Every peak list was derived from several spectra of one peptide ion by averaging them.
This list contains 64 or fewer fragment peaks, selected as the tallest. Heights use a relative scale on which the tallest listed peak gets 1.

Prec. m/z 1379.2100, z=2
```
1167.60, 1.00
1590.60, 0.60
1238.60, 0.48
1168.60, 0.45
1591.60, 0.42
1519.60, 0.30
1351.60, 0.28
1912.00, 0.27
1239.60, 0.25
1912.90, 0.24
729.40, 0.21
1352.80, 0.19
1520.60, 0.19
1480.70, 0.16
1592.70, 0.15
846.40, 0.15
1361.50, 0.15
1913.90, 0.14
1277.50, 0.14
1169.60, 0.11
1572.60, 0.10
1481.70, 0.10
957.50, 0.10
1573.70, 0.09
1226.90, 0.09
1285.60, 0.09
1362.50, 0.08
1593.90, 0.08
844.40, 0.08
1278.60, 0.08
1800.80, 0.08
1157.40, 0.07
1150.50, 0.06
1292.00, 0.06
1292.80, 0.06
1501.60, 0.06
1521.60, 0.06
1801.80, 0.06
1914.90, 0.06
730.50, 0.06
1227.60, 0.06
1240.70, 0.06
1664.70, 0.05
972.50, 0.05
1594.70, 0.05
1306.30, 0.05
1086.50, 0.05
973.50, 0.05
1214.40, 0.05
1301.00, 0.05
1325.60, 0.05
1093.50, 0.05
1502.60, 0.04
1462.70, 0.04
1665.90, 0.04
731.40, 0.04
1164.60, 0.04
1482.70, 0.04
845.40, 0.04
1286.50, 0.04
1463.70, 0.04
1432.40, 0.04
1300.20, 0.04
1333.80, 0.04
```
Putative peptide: ASFKPAEDSC(cam)ALELAPILDNQAVAVK (prob. 99%)
PTMs: carbamidomethylation on C10 | Elemental formula: C121H197N31O40S
Matched peaks: 729.40 -> y7, 730.50 -> y7 13C, 844.40 -> y8, 845.40 -> y8 13C, 846.40 -> b8, 957.50 -> y9, 1093.50 -> b10, 1150.50 -> y11-NH3, 1167.60 -> y11, 1168.60 -> y11 13C, 1226.90 -> y23++, 1238.60 -> y12, 1239.60 -> y12 13C, 1277.50 -> b12, 1278.60 -> b12 13C, 1300.20 -> y24++, 1333.80 -> y13-H2O, 1351.60 -> y13, 1462.70 -> y14-H2O, 1480.70 -> y14, 1481.70 -> y14 13C, 1501.60 -> b14-H2O, 1519.60 -> b14, 1520.60 -> b14 13C, 1572.60 -> b15-H2O, 1573.70 -> b15-H2O 13C, 1590.60 -> b15, 1591.60 -> b15 13C, 1800.80 -> b17, 1801.80 -> b17 13C, 1912.00 -> y18, 1912.90 -> y18 13C, 1913.90 -> b18, 1914.90 -> b18 13C

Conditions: Species of origin: Rattus norvegicus. Fragmentation was carried out by CID. The fragment scans are low resolution (about ±0.5 m/z).